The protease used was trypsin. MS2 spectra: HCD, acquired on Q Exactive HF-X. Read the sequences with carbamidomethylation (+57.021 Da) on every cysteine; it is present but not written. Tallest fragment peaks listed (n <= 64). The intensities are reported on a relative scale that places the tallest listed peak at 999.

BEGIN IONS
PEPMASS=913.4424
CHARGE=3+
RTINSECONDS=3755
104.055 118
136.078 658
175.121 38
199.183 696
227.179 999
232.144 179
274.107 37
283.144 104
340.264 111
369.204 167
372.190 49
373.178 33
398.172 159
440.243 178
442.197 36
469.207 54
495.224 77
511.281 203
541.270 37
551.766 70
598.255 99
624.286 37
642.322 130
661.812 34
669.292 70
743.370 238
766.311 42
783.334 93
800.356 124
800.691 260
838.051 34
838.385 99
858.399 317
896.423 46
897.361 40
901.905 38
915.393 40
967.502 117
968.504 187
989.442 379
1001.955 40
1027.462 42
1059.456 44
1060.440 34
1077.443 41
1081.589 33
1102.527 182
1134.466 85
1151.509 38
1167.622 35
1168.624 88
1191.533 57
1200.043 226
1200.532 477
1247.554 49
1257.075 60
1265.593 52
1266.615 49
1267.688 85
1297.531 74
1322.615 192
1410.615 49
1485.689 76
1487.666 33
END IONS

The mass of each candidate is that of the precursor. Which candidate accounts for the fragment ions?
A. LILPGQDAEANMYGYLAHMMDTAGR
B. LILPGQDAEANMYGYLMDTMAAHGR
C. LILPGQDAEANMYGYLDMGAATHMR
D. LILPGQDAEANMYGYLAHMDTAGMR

B, which is LILPGQDAEANMYGYLMDTMAAHGR.

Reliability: high, 99%
What each peak is: 104.055 is immonium M | 136.078 is immonium Y | 175.121 is y1 | 199.183 is a2 | 227.179 is b2 | 232.144 is y2 | 283.144 is internal PGQ | 340.264 is b3 | 369.204 is y3 | 372.190 is y7++ | 398.172 is internal PGQD | 440.243 is y4 | 469.207 is internal PGQDA | 495.224 is y9++ | 511.281 is y5 | 551.766 is y10++ | 598.255 is internal PGQDAE | 642.322 is y6 | 661.812 is y12++ | 743.370 is y7 | 800.356 is y14-NH3++ | 838.051 is y23+++ | 838.385 is y23+++ isotope | 858.399 is y8 | 989.442 is y9 | 1102.527 is y10 | 1151.509 is y21++ | 1265.593 is y11 | 1322.615 is y12 | 1485.689 is y13
Probably mixed in: GTDVSVVSIPSFNLFDK (2+, m/z 912.98): 274.107 is b3 | 373.178 is b4 | 967.502 is y8 | 1167.622 is y10